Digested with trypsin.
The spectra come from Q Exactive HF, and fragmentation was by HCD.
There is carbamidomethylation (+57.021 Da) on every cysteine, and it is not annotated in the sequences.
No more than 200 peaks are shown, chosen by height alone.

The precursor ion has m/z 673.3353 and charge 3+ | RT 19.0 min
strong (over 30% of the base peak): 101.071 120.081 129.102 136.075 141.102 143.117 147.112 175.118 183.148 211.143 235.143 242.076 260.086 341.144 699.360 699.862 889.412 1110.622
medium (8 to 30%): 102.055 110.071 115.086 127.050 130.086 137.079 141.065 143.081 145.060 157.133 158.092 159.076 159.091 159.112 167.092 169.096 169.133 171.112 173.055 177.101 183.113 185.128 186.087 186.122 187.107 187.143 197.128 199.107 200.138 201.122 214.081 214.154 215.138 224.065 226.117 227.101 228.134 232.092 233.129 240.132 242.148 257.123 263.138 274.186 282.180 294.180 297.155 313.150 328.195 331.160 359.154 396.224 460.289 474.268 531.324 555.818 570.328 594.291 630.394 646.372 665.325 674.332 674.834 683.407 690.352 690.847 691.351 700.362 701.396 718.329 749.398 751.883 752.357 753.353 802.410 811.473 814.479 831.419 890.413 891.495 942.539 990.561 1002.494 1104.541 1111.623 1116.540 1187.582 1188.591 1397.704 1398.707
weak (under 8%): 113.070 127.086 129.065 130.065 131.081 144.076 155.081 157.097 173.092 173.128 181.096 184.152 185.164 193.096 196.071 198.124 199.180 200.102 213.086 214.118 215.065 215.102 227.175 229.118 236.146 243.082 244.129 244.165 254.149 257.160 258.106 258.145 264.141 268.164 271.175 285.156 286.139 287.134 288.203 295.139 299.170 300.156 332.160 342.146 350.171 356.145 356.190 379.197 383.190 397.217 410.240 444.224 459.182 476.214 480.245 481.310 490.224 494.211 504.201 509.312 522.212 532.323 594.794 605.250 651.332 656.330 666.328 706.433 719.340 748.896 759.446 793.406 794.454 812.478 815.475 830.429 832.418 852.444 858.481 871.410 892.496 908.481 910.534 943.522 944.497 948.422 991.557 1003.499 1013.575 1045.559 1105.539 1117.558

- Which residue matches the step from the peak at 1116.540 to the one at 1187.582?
  The step is 71.042; alanine (A) has residue mass 71.037 and matches it.

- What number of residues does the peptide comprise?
  Peptide length = 19 residues.

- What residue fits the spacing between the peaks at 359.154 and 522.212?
  A gap of 163.058 fits tyrosine (Y), residue mass 163.063.

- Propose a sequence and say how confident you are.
  N[Deamidated]GSVYVPLANIHSGQGEFK
ID confidence: 98%

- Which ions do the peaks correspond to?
  y1 at 147.11; y2 at 294.18; y4 at 480.25; y6 at 665.33; y7 at 752.36; y8 at 889.41; y9 at 1002.49; y10 at 1116.54; y11 at 1187.58; y11 2+ at 594.29; y13 at 1397.70; y13 2+ at 699.36; y14 2+ at 748.90; y15 2+ at 830.43; b2 at 173.06; b3 at 260.09; b4 at 359.15; b5 at 522.21; b8 at 831.42; y1-H2O at 129.10; y1-NH3 at 130.09; y8-H2O at 871.41; y13-H2O 2+ at 690.35; y13-NH3 2+ at 690.85; b3-H2O at 242.08; b4-H2O at 341.14; b5-H2O at 504.20; a2 at 145.06; a3 at 232.09; a4 at 331.16; internal GSV-H2O at 226.12; internal GSV at 244.13; internal PLA at 282.18; internal LAN at 299.17; internal SVY-H2O at 332.16; internal SVY at 350.17; internal PLAN at 396.22; Imm-Q at 101.07; Imm-E at 102.06; Imm-H at 110.07; Imm-F at 120.08; Imm-Y at 136.08; Imm-Y iso1 at 137.08; b3-H2O iso1 at 243.08; b4-H2O iso1 at 342.15; y11 2+ iso1 at 594.79; y6 iso1 at 666.33; y13-NH3 2+ iso1 at 691.35; y13 2+ iso1 at 699.86; y13 2+ iso2 at 700.36; y14 2+ iso1 at 749.40; b8 iso1 at 832.42; y8 iso1 at 890.41; y9 iso1 at 1003.50; y11 iso1 at 1188.59; y13 iso1 at 1398.71